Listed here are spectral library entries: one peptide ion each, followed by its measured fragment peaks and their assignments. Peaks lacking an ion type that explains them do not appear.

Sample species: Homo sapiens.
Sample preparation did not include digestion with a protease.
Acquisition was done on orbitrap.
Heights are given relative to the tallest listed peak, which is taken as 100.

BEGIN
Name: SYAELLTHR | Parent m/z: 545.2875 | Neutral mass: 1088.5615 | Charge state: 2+
m/z,Relative,Annotation
110.071,100,imm(H)
136.076,50,imm(Y)
175.119,39,y1
223.108,76,a2
251.103,22,b2
526.310,16,y4
768.438,18,y6
839.474,60,y7
END
P(correct): 0.98

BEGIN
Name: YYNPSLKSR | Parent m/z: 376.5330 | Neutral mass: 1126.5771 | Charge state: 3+
m/z,Relative,Annotation
136.076,100,imm(Y)
167.081,2,PS-H2O internal
173.128,2,SL-CO internal
175.119,8,y1
185.092,2,PS internal
201.123,2,SL internal
262.151,7,y2
278.114,2,YN internal
295.685,3,y5^2+
299.139,4,a2
390.246,8,y3
503.330,9,y4
590.362,21,y5
687.414,58,y6
END
P(correct): 0.98

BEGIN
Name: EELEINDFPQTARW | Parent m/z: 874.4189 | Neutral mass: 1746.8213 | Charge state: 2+
m/z,Relative,Annotation
120.081,87,imm(F)
159.092,33,imm(W)
215.140,25,EL-CO internal
226.119,28,PQ internal
231.098,29,a2
241.083,22,b2-H2O
243.135,40,EL internal
259.093,59,b2
354.166,24,b3-H2O
372.176,22,b3
741.370,19,y6-NH3
758.395,100,y6
905.465,98,y7
1020.493,27,y8
1117.507,12,y9-NH3
1134.535,89,y9
1247.620,57,y10
1376.663,34,y11
END
P(correct): 0.99

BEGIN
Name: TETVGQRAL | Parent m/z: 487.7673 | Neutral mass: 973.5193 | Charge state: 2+
m/z,Relative,Annotation
72.082,17,imm(V)
74.061,14,a1
84.045,9,imm(E-H2O)
86.097,35,imm(L/I)
101.071,23,imm(Q)
102.056,6,imm(E)
132.102,16,y1
173.129,13,TV-CO internal
186.087,5,GQ internal
201.124,7,TV internal
203.103,61,a2
231.098,48,b2
314.135,15,b3-H2O
332.146,12,b3
544.321,100,y5
643.390,43,y6
744.436,82,y7
END
P(correct): 0.99

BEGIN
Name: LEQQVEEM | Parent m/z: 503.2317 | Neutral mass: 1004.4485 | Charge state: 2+
m/z,Relative,Annotation
72.082,20,imm(V)
84.045,24,imm(E-H2O)
86.097,20,imm(L/I)
101.072,13,imm(Q)
102.056,43,imm(E)
104.054,32,imm(M)
150.059,100,y1
243.134,8,b2
257.125,30,QQ internal
259.093,11,EE internal
261.091,66,y2-H2O
279.101,4,y2
371.193,15,b3
499.252,19,b4
598.320,8,b5
END
P(correct): 0.99

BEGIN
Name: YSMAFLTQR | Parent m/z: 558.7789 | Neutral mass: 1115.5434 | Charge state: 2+
m/z,Relative,Annotation
120.081,94,imm(F)
136.076,100,imm(Y)
175.119,63,y1
223.108,19,a2
664.376,37,y5
735.417,43,y6
866.457,30,y7
953.485,26,y8
END
P(correct): 0.99